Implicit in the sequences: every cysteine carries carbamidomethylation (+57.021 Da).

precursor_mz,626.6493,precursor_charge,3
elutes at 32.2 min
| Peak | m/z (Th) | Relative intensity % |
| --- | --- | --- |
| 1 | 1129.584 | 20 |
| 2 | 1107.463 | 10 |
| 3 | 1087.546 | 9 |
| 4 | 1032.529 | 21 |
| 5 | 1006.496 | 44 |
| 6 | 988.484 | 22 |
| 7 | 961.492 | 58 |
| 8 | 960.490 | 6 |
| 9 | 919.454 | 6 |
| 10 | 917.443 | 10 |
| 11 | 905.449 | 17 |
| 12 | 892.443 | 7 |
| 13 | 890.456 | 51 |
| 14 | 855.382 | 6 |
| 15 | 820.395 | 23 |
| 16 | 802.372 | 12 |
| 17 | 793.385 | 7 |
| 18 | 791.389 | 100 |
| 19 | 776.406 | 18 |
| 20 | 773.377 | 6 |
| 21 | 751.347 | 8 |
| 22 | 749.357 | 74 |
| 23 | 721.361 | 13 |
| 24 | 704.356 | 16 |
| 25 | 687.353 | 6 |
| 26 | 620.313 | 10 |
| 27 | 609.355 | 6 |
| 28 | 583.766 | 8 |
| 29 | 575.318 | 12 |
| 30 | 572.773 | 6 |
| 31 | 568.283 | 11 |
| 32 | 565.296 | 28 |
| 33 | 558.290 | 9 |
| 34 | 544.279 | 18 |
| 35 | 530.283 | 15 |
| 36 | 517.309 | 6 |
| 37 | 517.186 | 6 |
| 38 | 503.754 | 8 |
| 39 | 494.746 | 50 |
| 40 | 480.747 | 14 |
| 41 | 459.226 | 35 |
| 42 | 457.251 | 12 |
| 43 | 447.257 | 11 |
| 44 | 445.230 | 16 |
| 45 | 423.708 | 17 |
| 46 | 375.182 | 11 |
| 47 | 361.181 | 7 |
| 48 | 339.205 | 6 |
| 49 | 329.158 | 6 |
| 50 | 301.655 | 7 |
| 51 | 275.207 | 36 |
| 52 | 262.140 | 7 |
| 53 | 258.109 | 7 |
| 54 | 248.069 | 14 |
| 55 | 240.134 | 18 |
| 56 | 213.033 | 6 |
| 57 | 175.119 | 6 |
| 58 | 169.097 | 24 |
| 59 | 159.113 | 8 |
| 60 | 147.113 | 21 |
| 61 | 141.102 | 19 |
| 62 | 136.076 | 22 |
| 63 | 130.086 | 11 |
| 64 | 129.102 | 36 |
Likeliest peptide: GRDKYEPAAVSEQGDKK
Probability correct: 0.99
PTMs: none | Calculated monoisotopic mass: 1876.9279 Da | Intensity explained: 74% | Bond coverage: 13 of 16 | Protein match: Sodium/potassium-transporting ATPase subunit alpha-1 (ATP1A1, P05023) | Order not fixed by the main ion series: G1-D3, G14-D15
Fragment matches: y(1)-18 129.102; y(1)-17 130.086; Imm-Y 136.076; PA-28 internal 141.102; y(1) 147.113; PA internal 169.097; PAA internal 240.134; EQ internal 258.109; y(2) 275.207; b(5)-18^2 301.655; b(3) 329.158; PAAV internal 339.205; b(6)^2 375.182; b(7)^2 423.708; y(4) 447.257; b(4) 457.251; b(8)^2 459.226; b(9)^2 494.746; b(10)^2 544.279; y(5)-17 558.290; y(11)^2 565.296; y(5) 575.318; b(5) 620.313; y(6) 704.356; a(6) 721.361; b(6) 749.357; y(7)-18 773.377; y(7) 791.389; b(15)^2 802.372; y(8) 890.456; b(8) 917.443; a(9) 960.490; y(9) 961.492; b(9) 988.484; y(10) 1032.529; b(10) 1087.546; y(11) 1129.584

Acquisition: Derived from Homo sapiens. Conditions of this sample: material: high-grade serous ovarian tumour tissue; clinical group: high-grade serous ovarian cancer. Ions fragmented via HCD.